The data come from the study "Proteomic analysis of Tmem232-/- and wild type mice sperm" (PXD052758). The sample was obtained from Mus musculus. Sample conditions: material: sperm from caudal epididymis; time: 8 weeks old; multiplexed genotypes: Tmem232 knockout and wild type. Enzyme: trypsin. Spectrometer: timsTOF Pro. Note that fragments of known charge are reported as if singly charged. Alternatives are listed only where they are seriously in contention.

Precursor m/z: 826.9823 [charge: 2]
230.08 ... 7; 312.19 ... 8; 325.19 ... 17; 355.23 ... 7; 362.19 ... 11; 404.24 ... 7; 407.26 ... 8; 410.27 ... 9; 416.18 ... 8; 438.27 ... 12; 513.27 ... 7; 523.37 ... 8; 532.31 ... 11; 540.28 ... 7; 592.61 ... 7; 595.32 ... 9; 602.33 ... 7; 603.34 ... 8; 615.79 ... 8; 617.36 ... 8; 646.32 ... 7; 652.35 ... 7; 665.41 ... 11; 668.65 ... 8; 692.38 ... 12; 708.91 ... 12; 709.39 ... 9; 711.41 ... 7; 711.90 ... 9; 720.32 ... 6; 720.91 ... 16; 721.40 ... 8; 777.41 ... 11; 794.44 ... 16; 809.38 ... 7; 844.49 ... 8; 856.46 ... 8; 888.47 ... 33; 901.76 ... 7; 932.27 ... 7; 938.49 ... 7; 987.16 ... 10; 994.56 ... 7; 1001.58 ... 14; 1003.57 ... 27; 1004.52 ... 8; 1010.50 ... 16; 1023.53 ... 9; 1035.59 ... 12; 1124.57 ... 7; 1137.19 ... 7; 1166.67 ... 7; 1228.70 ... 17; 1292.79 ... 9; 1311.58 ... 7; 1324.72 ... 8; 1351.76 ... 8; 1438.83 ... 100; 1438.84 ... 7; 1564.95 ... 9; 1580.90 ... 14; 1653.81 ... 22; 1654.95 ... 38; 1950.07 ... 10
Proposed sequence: TIPLNLLNELQISGK, 90%
PTMs: none; Chemical formula: C74H129N19O23; Monoisotopic mass: 1651.9509 Da; Backbone bonds with an ion: 6 of 14; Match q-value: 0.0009; Organism: Mus musculus
Assignments:
* 312.19 = b3
* 325.19 = int(PLN)
* 407.26 = b4-H2O
* 438.27 = int(IPLN)
* 532.31 = y5
* 711.41 = y13-NH3++
* 888.47 = y8
* 1001.58 = y9
* 1228.70 = y11
* 1438.83 = y13